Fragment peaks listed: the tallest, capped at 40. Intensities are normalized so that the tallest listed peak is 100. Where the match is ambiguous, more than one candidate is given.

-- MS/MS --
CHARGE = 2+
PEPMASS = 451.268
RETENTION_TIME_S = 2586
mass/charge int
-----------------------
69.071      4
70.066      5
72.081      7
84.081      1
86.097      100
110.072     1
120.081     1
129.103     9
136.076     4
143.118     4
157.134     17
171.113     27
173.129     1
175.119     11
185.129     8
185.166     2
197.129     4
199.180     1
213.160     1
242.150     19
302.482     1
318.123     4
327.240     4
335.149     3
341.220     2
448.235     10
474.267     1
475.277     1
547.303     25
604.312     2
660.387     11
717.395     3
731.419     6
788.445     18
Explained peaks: 72.08 imm. V; 86.10 imm. L/I; 143.12 a2; 157.13 int(AI-CO); 171.11 b2; 175.12 y1; 185.13 int(AI); 185.17 int(IV-CO); 213.16 int(IV); 242.15 b3; 318.12 y2-NH3; 335.15 y2; 341.22 int(GAIV); 448.24 y3; 547.30 y4; 660.39 y5; 731.42 y6; 788.45 y7
Putative peptide: IGAIVLC(+57.02)R - confident
Modifications: carbamidomethylation on C7
Elemental formula: C39H72N12O10S
Theoretical neutral mass: 900.5215 Da
Intensity explained: 86%
Backbone bonds with an ion: 7 of 7
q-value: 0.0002
Residues the ladder does not order: none

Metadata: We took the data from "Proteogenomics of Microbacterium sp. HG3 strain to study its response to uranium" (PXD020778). The analysed material came from Microbacterium sp. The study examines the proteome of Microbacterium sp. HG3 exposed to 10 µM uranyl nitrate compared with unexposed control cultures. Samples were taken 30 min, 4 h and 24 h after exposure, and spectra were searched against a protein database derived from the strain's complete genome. The sample: strain: HG3. The enzyme used for digestion was trypsin. Instrument: Q Exactive HF.